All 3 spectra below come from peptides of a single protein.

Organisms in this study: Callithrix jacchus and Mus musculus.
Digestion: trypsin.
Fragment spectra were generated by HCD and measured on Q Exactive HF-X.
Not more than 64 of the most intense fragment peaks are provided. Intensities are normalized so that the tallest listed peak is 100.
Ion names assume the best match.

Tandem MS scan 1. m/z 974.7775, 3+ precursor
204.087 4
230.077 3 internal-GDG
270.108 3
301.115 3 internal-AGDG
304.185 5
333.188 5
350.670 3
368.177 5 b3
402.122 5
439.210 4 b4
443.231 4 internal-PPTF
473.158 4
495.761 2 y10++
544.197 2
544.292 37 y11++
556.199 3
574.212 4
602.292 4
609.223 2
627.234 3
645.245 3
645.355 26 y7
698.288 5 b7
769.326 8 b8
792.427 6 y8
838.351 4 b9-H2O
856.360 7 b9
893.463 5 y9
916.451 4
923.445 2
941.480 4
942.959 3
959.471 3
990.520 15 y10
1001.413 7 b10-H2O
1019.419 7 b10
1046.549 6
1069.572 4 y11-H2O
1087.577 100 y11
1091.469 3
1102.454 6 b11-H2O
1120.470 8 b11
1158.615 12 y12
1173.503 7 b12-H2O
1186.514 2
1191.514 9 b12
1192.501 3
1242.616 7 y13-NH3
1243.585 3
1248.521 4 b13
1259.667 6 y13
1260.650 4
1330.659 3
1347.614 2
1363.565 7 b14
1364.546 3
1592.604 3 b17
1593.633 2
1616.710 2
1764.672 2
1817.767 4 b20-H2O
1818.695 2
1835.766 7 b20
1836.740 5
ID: VMHASGDASYTAGDGGDATAPPTFPGASSVK (0.99)

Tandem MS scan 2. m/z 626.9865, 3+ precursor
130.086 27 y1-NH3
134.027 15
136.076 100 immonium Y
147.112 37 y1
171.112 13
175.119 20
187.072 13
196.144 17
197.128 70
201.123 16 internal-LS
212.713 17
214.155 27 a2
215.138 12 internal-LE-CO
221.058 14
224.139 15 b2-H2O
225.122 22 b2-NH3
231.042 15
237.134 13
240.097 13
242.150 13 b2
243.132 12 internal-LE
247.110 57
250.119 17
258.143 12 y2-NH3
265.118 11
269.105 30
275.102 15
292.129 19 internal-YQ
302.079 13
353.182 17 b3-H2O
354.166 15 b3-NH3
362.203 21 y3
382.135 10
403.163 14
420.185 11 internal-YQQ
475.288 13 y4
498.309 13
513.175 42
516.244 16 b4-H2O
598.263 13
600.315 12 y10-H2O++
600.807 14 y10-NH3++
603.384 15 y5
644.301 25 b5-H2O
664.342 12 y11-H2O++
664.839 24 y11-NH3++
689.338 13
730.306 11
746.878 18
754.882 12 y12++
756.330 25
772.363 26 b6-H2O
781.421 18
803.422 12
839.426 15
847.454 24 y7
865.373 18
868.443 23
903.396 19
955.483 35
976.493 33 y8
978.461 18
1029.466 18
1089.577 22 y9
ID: QLEYQQLEEDKLSQK (0.99)

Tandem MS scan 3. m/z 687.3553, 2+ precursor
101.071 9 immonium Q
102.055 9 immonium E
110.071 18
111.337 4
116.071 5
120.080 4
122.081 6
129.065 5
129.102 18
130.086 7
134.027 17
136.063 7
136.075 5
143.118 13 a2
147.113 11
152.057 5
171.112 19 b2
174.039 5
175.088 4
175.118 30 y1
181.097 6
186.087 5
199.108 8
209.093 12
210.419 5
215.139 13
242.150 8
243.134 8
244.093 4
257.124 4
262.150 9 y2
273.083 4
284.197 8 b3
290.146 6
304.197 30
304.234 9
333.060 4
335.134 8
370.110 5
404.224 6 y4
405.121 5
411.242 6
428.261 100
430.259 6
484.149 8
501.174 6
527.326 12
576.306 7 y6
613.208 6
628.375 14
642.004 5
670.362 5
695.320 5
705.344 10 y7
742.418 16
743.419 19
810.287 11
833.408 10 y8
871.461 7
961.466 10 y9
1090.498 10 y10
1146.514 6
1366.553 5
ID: AVLEQQETAAASR (0.99)
Probable co-eluting peptide: EPC[Carboxymethyl]GGQNTVPGVR [z=2] - y4 428.261, y5 527.326, y6 628.375, y7 742.418

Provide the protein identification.
Band 4.1-like protein 3 (EPB41L3, U3FRC1, Callithrix jacchus).

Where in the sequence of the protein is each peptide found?
QLEYQQLEEDKLSQK (76-90), VMHASGDASYTAGDGGDATAPPTFPGASSVK (861-891), AVLEQQETAAASR (913-925).

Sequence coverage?
Covered residues: 59/1088 (5%).